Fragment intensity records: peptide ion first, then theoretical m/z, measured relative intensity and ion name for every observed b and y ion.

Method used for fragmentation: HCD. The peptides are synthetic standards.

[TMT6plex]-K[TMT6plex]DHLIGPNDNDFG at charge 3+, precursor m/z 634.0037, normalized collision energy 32
223.108 <21> [y2] 351.731 <31> [b2++] 420.261 <50> [b3++] 476.803 <80> [b4++] 533.345 <100> [b5++] 561.855 <56> [b6++] 587.428 <2> [b1] 610.382 <9> [b7++] 667.403 <18> [b8++] 702.455 <12> [b2]
724.917 <25> [b9++] 781.938 <10> [b10++] 839.452 <45> [b11++] 952.598 <5> [b4] 1065.682 <7> [b5] 1122.703 <2> [b6]

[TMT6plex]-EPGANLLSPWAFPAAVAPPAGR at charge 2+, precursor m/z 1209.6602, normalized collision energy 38
175.119 <8> [y1] 232.140 <3> [y2] 303.178 <1> [y3] 359.213 <100> [b1] 400.230 <8> [y4] 456.266 <6> [b2] 497.283 <57> [y5] 513.287 <9> [b3] 568.320 <21> [y6] 584.324 <14> [b4]
667.389 <7> [y7] 698.367 <35> [b5] 738.426 <5> [y8] 809.463 <3> [y9] 811.451 <30> [b6] 906.516 <34> [y10] 924.535 <23> [b7] 1011.567 <22> [b8] 1030.557 <2> [y21++] 1053.584 <12> [y11]
1108.620 <1> [b9] 1124.621 <10> [y12] 1294.699 <3> [b10] 1310.700 <4> [y13] 1365.736 <4> [b11] 1407.753 <33> [y14] 1494.785 <18> [y15] 1512.805 <2> [b12] 1607.869 <6> [y16] 1720.953 <2> [y17]

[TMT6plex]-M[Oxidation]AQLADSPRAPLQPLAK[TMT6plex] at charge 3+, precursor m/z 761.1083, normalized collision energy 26
329.228 <1> [y4++] 376.276 <7> [y1] 377.206 <3> [b1] 447.313 <5> [y2] 560.397 <1> [y3] 608.321 <1> [b9++] 657.450 <17> [y4] 660.422 <5> [y10++] 703.938 <45> [y11++] 760.422 <13> [b5]
761.451 <100> [y12++] 785.508 <2> [y5] 796.970 <3> [y13++] 812.938 <1> [b13++] 853.512 <4> [y14++] 875.449 <6> [b6] 917.541 <3> [y15++] 953.060 <9> [y16++] 962.481 <2> [b7] 995.645 <5> [y7]
1066.682 <2> [y8]

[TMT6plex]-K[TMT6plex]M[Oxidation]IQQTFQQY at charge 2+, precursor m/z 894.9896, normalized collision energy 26
182.081 <6> [y1] 310.140 <16> [y2] 438.198 <8> [y3] 552.336 <14> [b5++] 585.267 <5> [y4] 587.428 <12> [b1] 602.860 <29> [b6++] 676.394 <34> [b7++] 686.314 <2> [y5] 734.464 <5> [b2]
740.423 <100> [b8++] 804.453 <92> [b9++] 814.373 <4> [y6] 847.548 <10> [b3] 942.432 <2> [y7] 975.606 <12> [b4] 1103.665 <14> [b5] 1204.712 <15> [b6] 1351.781 <17> [b7] 1479.839 <13> [b8]

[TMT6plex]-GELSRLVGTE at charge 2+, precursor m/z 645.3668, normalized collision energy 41
148.060 <44> [y1] 249.108 <32> [y2] 287.192 <18> [b1] 306.130 <6> [y3] 386.729 <71> [b5++] 416.234 <91> [b2] 443.271 <12> [b6++] 521.316 <15> [b8++] 529.318 <100> [b3] 571.840 <15> [b9++]
616.350 <62> [b4] 674.383 <12> [y6] 761.415 <24> [y7] 874.499 <56> [y8] 1003.542 <50> [y9]